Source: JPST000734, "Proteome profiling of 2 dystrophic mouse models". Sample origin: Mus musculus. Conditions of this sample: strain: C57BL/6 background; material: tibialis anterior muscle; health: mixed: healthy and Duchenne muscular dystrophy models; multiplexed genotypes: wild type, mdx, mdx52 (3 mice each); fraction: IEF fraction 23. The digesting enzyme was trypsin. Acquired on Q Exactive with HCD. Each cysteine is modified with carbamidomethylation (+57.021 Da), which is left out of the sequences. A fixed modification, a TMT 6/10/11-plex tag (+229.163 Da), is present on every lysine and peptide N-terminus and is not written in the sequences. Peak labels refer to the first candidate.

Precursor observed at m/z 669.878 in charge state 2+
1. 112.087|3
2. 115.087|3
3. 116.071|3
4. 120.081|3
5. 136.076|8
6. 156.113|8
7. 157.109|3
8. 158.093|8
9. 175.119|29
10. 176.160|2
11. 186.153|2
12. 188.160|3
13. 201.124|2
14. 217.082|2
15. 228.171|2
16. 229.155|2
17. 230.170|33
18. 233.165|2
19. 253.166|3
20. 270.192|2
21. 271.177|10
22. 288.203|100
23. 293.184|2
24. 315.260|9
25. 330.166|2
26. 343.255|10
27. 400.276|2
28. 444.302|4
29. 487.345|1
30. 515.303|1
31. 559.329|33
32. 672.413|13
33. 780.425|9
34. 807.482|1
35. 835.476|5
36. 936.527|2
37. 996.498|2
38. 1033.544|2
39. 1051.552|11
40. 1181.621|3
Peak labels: y1 +R = 175.119; y2 +L = 288.203; y6 = 780.425; y8 +TD = 996.498; b1 +I = 343.255; b2 +T = 444.302; b3 +D = 559.329; b4 +L = 672.413; b5 +Y = 835.476; b6 +T = 936.527; b7 +D = 1051.552; y1-H2O = 157.109; y1-NH3 = 158.093; y2-H2O = 270.192; y2-NH3 = 271.177; b7-H2O = 1033.544; a1 = 315.260; a5 = 807.482; int(TD) = 217.082; int(TDL) = 330.166; immonium R-NH3 = 112.087; immonium Y = 136.076; tag ion = 230.170
What it could be: {"ITDLYTDLR": "99%"}
Formula: C57[13C]4H100N13[15N]O19
Monoisotopic mass: 1337.7394 Da
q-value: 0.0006
Source protein: Spectrin beta chain, non-erythrocytic 1 (Sptbn1, Q62261)
Residues: 75-83
Taxon: Mus musculus